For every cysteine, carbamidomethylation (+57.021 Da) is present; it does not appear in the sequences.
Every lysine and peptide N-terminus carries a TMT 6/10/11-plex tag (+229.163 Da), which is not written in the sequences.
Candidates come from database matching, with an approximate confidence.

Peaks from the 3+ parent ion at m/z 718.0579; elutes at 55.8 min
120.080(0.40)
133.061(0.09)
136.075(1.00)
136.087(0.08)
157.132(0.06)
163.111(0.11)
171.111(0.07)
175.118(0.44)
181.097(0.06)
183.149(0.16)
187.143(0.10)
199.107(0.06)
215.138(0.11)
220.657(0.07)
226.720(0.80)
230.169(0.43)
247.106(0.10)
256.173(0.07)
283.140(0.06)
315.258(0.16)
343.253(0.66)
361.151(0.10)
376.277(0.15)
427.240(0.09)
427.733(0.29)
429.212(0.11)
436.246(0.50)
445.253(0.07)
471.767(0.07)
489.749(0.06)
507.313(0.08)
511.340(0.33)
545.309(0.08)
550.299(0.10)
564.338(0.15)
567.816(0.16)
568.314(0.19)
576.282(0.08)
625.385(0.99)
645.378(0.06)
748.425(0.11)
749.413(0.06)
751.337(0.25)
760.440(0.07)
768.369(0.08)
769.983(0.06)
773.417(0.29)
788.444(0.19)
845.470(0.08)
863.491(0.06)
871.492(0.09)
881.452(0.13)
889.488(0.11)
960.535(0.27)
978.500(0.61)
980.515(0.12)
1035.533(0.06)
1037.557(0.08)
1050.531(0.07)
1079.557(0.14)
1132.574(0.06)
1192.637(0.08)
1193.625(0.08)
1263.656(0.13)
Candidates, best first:
  IPANYTALTPLW(diox)FLDR (0.90)
Mods: dioxidation on W12 | Calculated mass: 2151.1567 Da | Precursor error: -2.3 ppm | Matched intensity: 61% | Taxon: Arabidopsis thaliana | Precursor neutral mass: 2151.152 Da | Stretches of unproven order: P2-A3, F13-D15
Explained peaks: 120.08 imm. F; 136.08 imm. Y; 171.11 int(TP-CO); 175.12 y1; 181.10 int(TP-H2O); 187.14 int(LT-CO); 199.11 int(TP); 215.14 int(LT); 230.17 whole tag; 283.14 int(PAN); 315.26 a1; 343.25 b1; 429.21 int(PLW(diox)); 489.75 y7²⁺; 511.34 b3; 550.30 y4; 576.28 int(PLW(diox)F); 625.39 b4; 751.34 y5-NH3; 768.37 y5; 788.44 b5; 871.49 b6-H2O; 881.45 y6; 889.49 b6; 960.54 b7; 978.50 y7; 1079.56 y8; 1192.64 y9; 1193.63 y9 iso1; 1263.66 y10

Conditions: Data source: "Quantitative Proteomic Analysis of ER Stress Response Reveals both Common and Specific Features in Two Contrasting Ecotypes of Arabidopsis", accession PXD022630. The sample is from Arabidopsis thaliana. Recorded for this sample: material: whole seedlings. The protease here was trypsin. Instrument used: Q Exactive. Fragmentation used: HCD.